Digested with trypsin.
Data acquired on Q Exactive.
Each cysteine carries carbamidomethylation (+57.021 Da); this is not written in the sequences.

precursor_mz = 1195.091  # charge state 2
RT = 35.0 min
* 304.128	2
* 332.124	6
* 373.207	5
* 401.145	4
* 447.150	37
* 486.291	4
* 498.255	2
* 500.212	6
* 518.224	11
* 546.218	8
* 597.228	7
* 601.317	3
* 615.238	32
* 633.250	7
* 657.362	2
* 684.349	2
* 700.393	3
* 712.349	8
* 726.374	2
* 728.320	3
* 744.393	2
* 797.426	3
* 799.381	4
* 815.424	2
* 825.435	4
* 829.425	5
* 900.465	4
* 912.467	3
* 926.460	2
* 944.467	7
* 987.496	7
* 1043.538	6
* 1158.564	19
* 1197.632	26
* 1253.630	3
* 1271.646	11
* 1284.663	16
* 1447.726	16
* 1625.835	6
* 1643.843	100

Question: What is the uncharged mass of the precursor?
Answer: In daltons, 2388.167, from (m/z − 1.00728) × 2.

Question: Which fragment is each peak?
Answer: {"304.128": "a3", "332.124": "b3", "373.207": "y3", "447.150": "b4", "486.291": "y4", "498.255": "PLSAE internal", "518.224": "a5", "546.218": "b5", "601.317": "y5", "615.238": "b6-H2O", "633.250": "b6", "657.362": "PVYSPL internal", "728.320": "b7-H2O", "829.425": "y7", "900.465": "y8", "987.496": "y9", "1197.632": "y11", "1284.663": "y12", "1447.726": "y13", "1625.835": "y15-H2O", "1643.843": "y15"}

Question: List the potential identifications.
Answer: (pyro)-QGYDVSIPVYSPLSAEVDLPEK - 99%

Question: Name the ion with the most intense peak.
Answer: m/z 1643.843 is labelled y15, which refers to the last 15 residues (PVYSPLSAEVDLPEK), charge 1+.

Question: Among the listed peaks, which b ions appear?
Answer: b3, b4, b5 and b6.